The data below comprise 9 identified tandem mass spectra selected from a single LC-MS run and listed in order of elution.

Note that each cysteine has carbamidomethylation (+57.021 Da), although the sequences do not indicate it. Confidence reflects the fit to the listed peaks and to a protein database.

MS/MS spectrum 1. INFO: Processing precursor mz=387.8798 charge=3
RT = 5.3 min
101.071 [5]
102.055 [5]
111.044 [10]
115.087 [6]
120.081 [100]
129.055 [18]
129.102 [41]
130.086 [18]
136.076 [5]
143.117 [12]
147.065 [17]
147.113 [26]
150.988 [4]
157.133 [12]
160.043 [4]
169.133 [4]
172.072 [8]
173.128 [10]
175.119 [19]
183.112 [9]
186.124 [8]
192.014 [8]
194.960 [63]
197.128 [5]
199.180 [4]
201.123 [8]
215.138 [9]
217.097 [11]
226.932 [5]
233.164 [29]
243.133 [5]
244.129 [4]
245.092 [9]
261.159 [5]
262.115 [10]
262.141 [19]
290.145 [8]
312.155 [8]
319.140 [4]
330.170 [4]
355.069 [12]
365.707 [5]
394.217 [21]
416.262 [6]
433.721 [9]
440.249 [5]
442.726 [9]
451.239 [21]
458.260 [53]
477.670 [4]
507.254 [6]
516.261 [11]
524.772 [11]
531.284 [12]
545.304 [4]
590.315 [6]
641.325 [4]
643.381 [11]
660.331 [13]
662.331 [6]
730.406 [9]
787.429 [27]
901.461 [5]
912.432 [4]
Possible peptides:
#1 IFNGSGKPVDK (prob. 99%)
Mods: none; Molecular formula: C52H84N14O16; Protein: V-type proton ATPase subunit B (vatB, Q76NU1); Neutral mass: 1160.618 Da
Peak identities: y1 at 147.113; y2 at 262.141; y4 at 458.260; y6 at 643.381; y7 at 730.406; y7(2+) at 365.707; y8 at 787.429; y8(2+) at 394.217; y9(2+) at 451.239; y10(2+) at 524.772; b2 at 261.159; y1-H2O at 129.102; y1-NH3 at 130.086; y2-H2O at 244.129; y4-H2O at 440.249; y9-NH3(2+) at 442.726; y10-NH3(2+) at 516.261; a2 at 233.164; internal PV-CO at 169.133; internal NG at 172.072; internal GK at 186.124; internal PV at 197.128; internal PVD at 312.155; internal FNG at 319.140; F immonium at 120.081

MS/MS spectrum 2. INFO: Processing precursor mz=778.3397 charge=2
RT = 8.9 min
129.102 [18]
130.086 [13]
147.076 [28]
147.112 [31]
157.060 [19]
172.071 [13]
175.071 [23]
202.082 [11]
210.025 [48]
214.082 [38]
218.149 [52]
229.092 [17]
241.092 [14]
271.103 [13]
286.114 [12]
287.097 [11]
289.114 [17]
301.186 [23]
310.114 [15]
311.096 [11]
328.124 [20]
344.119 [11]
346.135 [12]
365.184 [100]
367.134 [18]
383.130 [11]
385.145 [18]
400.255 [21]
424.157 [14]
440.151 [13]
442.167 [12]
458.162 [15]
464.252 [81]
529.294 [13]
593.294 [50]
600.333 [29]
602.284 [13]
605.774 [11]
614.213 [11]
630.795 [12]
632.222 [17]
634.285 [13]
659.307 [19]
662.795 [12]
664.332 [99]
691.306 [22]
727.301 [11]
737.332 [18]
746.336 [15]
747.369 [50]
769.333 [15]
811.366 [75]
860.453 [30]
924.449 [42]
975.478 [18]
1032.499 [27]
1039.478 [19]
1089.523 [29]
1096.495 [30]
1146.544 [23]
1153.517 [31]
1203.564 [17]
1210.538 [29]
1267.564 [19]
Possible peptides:
#1 SSGGGGGGDLM[Oxidation]AEVM[Oxidation]AK (prob. 99%)
Mods: oxidation on M11 and oxidation on M15; Molecular formula: C60H102N18O26S2; Protein: Protein VASP homolog (vasp, Q5TJ65); Neutral mass: 1554.665 Da
Peak identities: y1 at 147.112; y2 at 218.149; y3 at 365.184; y4 at 464.252; y5 at 593.294; y6 at 664.332; y7 at 811.366; y8 at 924.449; y9 at 1039.478; y10 at 1096.495; y11 at 1153.517; y12 at 1210.538; y12(2+) at 605.774; y13 at 1267.564; y13(2+) at 634.285; y14(2+) at 662.795; y15(2+) at 691.306; b2 at 175.071; b4 at 289.114; b5 at 346.135; b9 at 632.222; y1-H2O at 129.102; y1-NH3 at 130.086; y3-CH4SO at 301.186; y4-CH4SO at 400.255; y5-CH4SO at 529.294; y6-CH4SO at 600.333; y7-CH4SO at 747.369; y8-CH4SO at 860.453; y9-CH4SO at 975.478; y10-CH4SO at 1032.499; y11-CH4SO at 1089.523; y12-CH4SO at 1146.544; y13-CH4SO at 1203.564; y13-CH4SO(2+) at 602.284; y14-CH4SO(2+) at 630.795; y15-CH4SO(2+) at 659.307; b2-H2O at 157.060; b3-H2O at 214.082; b4-H2O at 271.103; b5-H2O at 328.124; b6-H2O at 385.145; b7-H2O at 442.167; b9-H2O at 614.213; b10-H2O at 727.301; a2 at 147.076; precursor-CH4SO(2+) at 746.336; precursor-H2O(2+) at 769.333; internal GGG at 172.071; internal SGG at 202.082; internal GGGG at 229.092; internal GGGD at 287.097

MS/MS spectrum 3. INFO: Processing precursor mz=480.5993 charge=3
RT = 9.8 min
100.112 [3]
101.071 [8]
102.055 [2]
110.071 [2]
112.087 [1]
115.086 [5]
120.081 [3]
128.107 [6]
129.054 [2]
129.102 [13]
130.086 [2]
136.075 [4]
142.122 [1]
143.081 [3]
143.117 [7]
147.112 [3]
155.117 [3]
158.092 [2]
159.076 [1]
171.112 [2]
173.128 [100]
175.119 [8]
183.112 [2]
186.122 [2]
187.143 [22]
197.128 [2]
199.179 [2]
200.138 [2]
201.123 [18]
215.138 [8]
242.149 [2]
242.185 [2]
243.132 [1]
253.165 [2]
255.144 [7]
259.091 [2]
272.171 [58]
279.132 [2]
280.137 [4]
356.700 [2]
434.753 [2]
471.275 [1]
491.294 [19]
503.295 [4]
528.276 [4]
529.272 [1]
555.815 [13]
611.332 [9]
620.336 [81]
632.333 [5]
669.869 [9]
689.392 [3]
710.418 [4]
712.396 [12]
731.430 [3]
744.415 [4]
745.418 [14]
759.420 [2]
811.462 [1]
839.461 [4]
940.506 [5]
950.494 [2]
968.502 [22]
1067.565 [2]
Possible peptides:
#1 TVEELRPTIEPR (prob. 99%)
Mods: none; Molecular formula: C62H106N18O21; Protein: PH domain-containing protein DDB_G0267786 (DDB_G0267786, Q55G75); Neutral mass: 1438.776 Da
Peak identities: y1 at 175.119; y2 at 272.171; y6 at 712.396; y6(2+) at 356.700; y7(2+) at 434.753; y8(2+) at 491.294; y9(2+) at 555.815; y10(2+) at 620.336; y11(2+) at 669.869; b2 at 201.123; y1-NH3 at 158.092; y2-NH3 at 255.144; y10-H2O(2+) at 611.332; b2-H2O at 183.112; a2 at 173.128; internal TI-CO at 187.143; internal TI-H2O at 197.128; internal TI at 215.138; internal EL at 243.132; internal EE at 259.091; internal EELR at 528.276; E immonium at 102.055; R-NH3 immonium at 112.087

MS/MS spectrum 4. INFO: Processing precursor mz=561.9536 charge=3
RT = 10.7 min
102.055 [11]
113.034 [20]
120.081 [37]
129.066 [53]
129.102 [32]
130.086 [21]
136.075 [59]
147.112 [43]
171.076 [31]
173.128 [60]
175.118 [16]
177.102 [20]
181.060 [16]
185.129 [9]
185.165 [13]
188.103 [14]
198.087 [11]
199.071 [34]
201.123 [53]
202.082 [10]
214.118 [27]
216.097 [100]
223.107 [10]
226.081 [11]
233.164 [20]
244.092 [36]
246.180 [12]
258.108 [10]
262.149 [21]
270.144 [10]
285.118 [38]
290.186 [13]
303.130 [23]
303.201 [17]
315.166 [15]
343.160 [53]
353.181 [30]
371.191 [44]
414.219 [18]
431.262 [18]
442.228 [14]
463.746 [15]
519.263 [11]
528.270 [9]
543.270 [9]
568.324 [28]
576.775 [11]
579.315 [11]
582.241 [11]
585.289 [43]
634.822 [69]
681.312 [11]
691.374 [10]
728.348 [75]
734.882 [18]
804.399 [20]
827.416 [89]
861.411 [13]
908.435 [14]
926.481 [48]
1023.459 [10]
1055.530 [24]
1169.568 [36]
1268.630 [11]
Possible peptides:
#1 TNSIVNEVVCHQGVK (prob. 99%)
Mods: only the fixed ones; Molecular formula: C70H118N22O24S; Protein: Coronin-A (corA, P27133); Neutral mass: 1682.839 Da
Peak identities: y1 at 147.112; y2 at 246.180; y3 at 303.201; y4 at 431.262; y5 at 568.324; y6 at 728.348; y7 at 827.416; y8 at 926.481; y8(2+) at 463.746; y9 at 1055.530; y9(2+) at 528.270; y10 at 1169.568; y10(2+) at 585.289; y11 at 1268.630; y11(2+) at 634.822; y13(2+) at 734.882; b2 at 216.097; b3 at 303.130; y1-H2O at 129.102; y1-NH3 at 130.086; y9-H2O(2+) at 519.263; y10-NH3(2+) at 576.775; b2-H2O at 198.087; b2-NH3 at 199.071; b3-H2O at 285.118; a2 at 188.103; internal SI-CO at 173.128; internal SI at 201.123; internal NS at 202.082; internal VN at 214.118; internal NE-H2O at 226.081; internal NE at 244.092; internal NSI at 315.166; internal VNE at 343.160; internal VNEV at 442.228; E immonium at 102.055

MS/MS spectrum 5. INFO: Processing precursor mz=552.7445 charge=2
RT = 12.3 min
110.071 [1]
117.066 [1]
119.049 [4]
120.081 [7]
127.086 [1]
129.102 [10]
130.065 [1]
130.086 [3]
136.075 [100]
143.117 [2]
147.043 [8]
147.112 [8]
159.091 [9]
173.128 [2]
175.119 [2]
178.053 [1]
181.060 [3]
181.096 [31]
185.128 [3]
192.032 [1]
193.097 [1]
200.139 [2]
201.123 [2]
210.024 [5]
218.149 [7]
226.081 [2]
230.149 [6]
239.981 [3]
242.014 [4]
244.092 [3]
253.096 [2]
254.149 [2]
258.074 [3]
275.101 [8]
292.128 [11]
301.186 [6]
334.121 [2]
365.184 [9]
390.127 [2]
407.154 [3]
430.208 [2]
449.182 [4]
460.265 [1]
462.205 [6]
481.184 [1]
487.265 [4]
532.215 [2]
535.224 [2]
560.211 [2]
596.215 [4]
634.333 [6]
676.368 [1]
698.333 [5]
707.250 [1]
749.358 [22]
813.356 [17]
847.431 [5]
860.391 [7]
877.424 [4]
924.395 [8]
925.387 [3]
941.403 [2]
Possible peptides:
#1 YQDFWM[Oxidation]AK (prob. 99%)
Mods: oxidation on M6; Molecular formula: C52H69N11O14S; Protein: Conditioned medium factor receptor 1 (cmfB, Q9U641); Neutral mass: 1103.474 Da
Peak identities: y1 at 147.112; y2 at 218.149; y3 at 365.184; y5 at 698.333; y6 at 813.356; b2 at 292.128; b3 at 407.154; y1-H2O at 129.102; y1-NH3 at 130.086; y2-H2O at 200.139; y2-NH3 at 201.123; y3-CH4SO at 301.186; y4-CH4SO at 487.265; y5-CH4SO at 634.333; y6-CH4SO at 749.358; y7-NH3 at 924.395; y7-H2O(2+) at 462.205; b2-NH3 at 275.101; b3-NH3 at 390.127; internal QD at 244.092; internal WM[Oxidation] at 334.121; internal DFW at 449.182; internal DFWM[Oxidation] at 596.215; F immonium at 120.081; Y immonium at 136.075; W immonium at 159.091

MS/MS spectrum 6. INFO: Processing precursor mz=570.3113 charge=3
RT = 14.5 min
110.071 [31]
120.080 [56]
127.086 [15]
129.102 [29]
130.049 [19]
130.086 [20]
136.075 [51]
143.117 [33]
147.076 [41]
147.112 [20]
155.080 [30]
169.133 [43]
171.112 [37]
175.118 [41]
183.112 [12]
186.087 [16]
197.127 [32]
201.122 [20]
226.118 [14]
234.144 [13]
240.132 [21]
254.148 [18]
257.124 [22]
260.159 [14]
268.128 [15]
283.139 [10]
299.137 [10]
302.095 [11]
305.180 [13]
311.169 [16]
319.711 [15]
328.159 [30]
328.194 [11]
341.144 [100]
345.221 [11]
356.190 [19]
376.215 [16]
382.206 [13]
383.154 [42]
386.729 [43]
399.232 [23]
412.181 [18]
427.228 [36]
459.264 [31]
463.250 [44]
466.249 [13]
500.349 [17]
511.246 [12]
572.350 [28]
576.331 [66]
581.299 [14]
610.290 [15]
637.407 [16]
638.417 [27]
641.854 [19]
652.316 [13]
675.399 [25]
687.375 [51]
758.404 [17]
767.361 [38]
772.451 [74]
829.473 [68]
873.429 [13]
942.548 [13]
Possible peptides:
#1 VAGGAAPGADLGPVISAASK (prob. 99%)
Mods: none; Molecular formula: C74H125N21O25; Protein: Probable methylmalonate-semialdehyde/malonate-semialdehyde dehydrogenase [acylating], mitochondrial (mmsdh, Q54I10); Neutral mass: 1707.912 Da
Peak identities: y1 at 147.112; y2 at 234.144; y3 at 305.180; y4 at 376.215; y5 at 463.250; y6 at 576.331; y7 at 675.399; y8 at 772.451; y8(2+) at 386.729; y9 at 829.473; y10 at 942.548; y14(2+) at 641.854; b2 at 171.112; b5 at 356.190; b6 at 427.228; b8 at 581.299; b10 at 767.361; y1-H2O at 129.102; y1-NH3 at 130.086; a2 at 143.117; a5 at 328.194; a6 at 399.232; internal AGG at 186.087; internal APG at 226.118; internal AAP at 240.132; internal GPV at 254.148; internal AGGA at 257.124; internal PGAD at 341.144; internal PGADLG at 511.246

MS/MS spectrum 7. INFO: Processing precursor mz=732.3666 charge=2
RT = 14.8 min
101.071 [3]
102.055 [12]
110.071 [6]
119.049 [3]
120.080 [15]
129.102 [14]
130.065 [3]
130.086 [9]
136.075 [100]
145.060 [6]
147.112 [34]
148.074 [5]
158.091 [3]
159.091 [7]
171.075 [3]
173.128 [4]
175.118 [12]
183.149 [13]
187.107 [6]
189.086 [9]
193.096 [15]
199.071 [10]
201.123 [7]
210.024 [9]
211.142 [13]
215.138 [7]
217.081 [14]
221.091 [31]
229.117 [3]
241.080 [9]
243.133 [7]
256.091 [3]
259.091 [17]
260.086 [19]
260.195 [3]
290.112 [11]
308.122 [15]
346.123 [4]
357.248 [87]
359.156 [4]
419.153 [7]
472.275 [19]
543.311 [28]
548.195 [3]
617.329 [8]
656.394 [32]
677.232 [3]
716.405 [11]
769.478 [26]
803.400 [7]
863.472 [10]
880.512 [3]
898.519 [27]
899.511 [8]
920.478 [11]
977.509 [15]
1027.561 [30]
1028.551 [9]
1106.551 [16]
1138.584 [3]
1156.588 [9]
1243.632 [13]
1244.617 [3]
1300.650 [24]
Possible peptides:
#1 YGSEEELLADPIK (prob. 99%)
Mods: none; Molecular formula: C65H102N14O24; Protein: Probable arginine--tRNA ligase, cytoplasmic (argS1, Q558Z0); Neutral mass: 1462.719 Da
Peak identities: y1 at 147.112; y2 at 260.195; y3 at 357.248; y4 at 472.275; y5 at 543.311; y6 at 656.394; y7 at 769.478; y8 at 898.519; y9 at 1027.561; y11 at 1243.632; y12 at 1300.650; b2 at 221.091; b3 at 308.122; y1-H2O at 129.102; y1-NH3 at 130.086; y8-H2O at 880.512; y10-H2O at 1138.584; b3-H2O at 290.112; b4-H2O at 419.153; b5-H2O at 548.195; b6-H2O at 677.232; a2 at 193.096; internal GS at 145.060; internal PI-CO at 183.149; internal SE-CO at 189.086; internal SE-H2O at 199.071; internal PI at 211.142; internal EL-CO at 215.138; internal SE at 217.081; internal EE-H2O at 241.080; internal EL at 243.133; internal EE at 259.091; internal SEE at 346.123; E immonium at 102.055; Y immonium at 136.075

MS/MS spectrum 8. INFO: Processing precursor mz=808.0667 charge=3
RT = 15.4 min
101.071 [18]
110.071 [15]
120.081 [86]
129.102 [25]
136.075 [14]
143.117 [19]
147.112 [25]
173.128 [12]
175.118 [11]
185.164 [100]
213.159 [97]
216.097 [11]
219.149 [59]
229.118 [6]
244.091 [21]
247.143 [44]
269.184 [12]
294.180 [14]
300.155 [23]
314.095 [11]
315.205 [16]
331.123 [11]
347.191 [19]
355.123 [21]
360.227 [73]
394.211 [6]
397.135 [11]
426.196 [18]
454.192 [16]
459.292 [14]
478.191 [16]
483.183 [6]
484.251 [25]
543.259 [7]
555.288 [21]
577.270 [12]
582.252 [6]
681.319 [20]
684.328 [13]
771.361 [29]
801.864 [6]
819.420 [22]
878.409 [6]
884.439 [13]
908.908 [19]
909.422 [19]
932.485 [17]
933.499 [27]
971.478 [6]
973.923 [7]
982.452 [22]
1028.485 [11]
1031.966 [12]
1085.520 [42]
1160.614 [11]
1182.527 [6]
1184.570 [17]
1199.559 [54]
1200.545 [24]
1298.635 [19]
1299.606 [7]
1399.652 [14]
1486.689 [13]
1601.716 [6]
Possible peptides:
#1 LVFVFSQDSTVNGGSLSEAHAEK (prob. 99%)
Mods: none; Molecular formula: C106H164N28O37; Protein: Propionyl-CoA carboxylase beta chain, mitochondrial (pccB, Q8T131); Neutral mass: 2421.178 Da
Peak identities: y1 at 147.112; y3 at 347.191; y4 at 484.251; y5 at 555.288; y6 at 684.328; y7 at 771.361; y8 at 884.439; y9 at 971.478; y10 at 1028.485; y11 at 1085.520; y11(2+) at 543.259; y12 at 1199.559; y13 at 1298.635; y15 at 1486.689; y16 at 1601.716; y18(2+) at 908.908; y19(2+) at 982.452; b2 at 213.159; b3 at 360.227; b4 at 459.292; y1-H2O at 129.102; y12-NH3 at 1182.527; y19-NH3(2+) at 973.923; a2 at 185.164; internal SQ at 216.097; internal VF-CO at 219.149; internal QD at 244.091; internal VF at 247.143; internal SQD at 331.123; internal FVF at 394.211; internal FSQD at 478.191; Q immonium at 101.071; H immonium at 110.071; F immonium at 120.081

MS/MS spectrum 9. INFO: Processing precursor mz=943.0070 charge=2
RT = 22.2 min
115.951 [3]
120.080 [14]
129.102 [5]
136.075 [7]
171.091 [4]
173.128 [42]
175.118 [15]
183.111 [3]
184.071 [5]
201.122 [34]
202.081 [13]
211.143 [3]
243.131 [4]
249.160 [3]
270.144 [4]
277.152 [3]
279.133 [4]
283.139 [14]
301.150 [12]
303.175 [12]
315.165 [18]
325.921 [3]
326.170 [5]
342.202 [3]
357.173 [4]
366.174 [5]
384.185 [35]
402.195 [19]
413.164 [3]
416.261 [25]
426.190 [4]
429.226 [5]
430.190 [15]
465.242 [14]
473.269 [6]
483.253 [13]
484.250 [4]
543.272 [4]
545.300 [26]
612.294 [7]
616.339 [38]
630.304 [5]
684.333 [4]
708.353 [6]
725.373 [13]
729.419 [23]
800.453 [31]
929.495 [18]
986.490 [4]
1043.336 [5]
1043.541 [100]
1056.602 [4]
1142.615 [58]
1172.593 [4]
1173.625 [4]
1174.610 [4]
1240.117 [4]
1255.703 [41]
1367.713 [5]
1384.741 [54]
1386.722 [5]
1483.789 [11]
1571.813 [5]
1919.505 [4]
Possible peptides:
#1 TVNSVELVNEALAEIQR (prob. 99%)
Mods: none; Molecular formula: C80H137N23O29; Protein: Acetylornithine deacetylase (argE, P54638); Neutral mass: 1883.999 Da
Peak identities: y1 at 175.118; y2 at 303.175; y3 at 416.261; y4 at 545.300; y5 at 616.339; y6 at 729.419; y7 at 800.453; y8 at 929.495; y9 at 1043.541; y10 at 1142.615; y11 at 1255.703; y12 at 1384.741; y13 at 1483.789; b2 at 201.122; b3 at 315.165; b4 at 402.195; b6 at 630.304; y12-NH3 at 1367.713; b2-H2O at 183.111; b4-H2O at 384.185; b5-H2O at 483.253; b6-H2O at 612.294; b7-H2O at 725.373; a2 at 173.128; internal NS-H2O at 184.071; internal NS at 202.081; internal EL at 243.131; internal VNS-H2O at 283.139; internal VNS at 301.150; internal VEL at 342.202; internal NSVE at 430.190

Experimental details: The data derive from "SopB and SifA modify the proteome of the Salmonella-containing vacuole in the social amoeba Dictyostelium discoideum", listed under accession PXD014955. Species listed for the study: Dictyostelium discoideum and Salmonella enterica subsp. enterica serovar Typhimurium str. 14028S. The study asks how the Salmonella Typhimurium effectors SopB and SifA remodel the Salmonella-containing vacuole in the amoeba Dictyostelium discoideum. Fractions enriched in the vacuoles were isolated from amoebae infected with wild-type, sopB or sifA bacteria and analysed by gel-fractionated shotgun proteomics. Recorded for this sample: fraction: gel slice 5. The peptides result from digestion with trypsin. Instrument = Q Exactive; fragmentation = HCD.